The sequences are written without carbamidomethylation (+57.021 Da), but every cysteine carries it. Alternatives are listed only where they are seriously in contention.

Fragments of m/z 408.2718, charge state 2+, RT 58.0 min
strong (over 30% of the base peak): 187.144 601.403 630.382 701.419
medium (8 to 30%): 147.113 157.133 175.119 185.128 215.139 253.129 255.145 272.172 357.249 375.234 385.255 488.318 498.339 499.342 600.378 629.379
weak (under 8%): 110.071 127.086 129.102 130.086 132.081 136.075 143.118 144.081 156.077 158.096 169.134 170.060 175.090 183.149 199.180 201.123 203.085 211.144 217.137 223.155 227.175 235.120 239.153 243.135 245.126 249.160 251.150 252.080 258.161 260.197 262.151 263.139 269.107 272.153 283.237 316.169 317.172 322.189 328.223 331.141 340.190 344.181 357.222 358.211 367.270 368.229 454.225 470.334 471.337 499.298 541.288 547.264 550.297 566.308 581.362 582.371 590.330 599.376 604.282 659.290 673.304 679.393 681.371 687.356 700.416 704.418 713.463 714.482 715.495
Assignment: TILILSR - 0.95
Modifications: none
Calculated mass: 814.5276 Da
Precursor mass error: +1.7 ppm
Explained intensity: 34%
Backbone bonds with an ion: 6 of 6
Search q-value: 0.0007
Residues the ladder does not order: none
Peak annotations:
y1 175.119
a2 187.144
b2 215.139
y2-NH3 245.126
y2 262.151
b3 328.223
y3-H2O 357.222
y3-NH3 358.211
y3 375.234
y4 488.318
y5 601.403
y6 714.482

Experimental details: The peptides result from digestion with trypsin. The spectra were recorded on Orbitrap Exploris 480.